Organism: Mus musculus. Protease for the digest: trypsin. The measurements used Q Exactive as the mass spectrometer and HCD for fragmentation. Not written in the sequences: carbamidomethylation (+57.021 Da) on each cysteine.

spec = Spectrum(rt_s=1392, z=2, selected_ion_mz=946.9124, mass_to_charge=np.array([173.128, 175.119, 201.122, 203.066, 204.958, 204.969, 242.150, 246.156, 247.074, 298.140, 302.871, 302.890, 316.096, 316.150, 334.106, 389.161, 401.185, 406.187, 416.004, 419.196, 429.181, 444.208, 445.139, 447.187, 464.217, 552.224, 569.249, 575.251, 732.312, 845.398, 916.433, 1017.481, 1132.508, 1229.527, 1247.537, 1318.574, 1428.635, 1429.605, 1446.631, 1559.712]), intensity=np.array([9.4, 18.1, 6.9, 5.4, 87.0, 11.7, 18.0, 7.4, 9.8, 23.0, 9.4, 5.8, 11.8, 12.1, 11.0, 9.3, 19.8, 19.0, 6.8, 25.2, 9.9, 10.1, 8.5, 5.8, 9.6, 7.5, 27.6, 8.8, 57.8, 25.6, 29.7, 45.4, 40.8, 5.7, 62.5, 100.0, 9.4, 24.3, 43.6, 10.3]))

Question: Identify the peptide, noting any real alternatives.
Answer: MN[Deamidated]SLQADDTAIYYCAR
Assignment confidence: firm, 98%

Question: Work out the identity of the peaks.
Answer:
m/z 175.119: y1
m/z 246.156: y2
m/z 406.187: y3
m/z 569.249: y4
m/z 732.312: y5
m/z 845.398: y6
m/z 916.433: y7
m/z 1017.481: y8
m/z 1132.508: y9
m/z 1247.537: y10
m/z 1318.574: y11
m/z 1446.631: y12
m/z 1559.712: y13
m/z 247.074: b2
m/z 334.106: b3
m/z 447.187: b4
m/z 575.251: b5
m/z 389.161: y3-NH3
m/z 552.224: y4-NH3
m/z 1229.527: y10-H2O
m/z 1429.605: y12-NH3
m/z 316.096: b3-H2O
m/z 429.181: b4-H2O
m/z 419.196: a4
m/z 173.128: internal SL-CO
m/z 201.122: internal SL
m/z 203.066: internal N[Deamidated]S
m/z 242.150: internal LQ
m/z 298.140: internal N[Deamidated]SL-H2O
m/z 316.150: internal N[Deamidated]SL
m/z 444.208: internal N[Deamidated]SLQ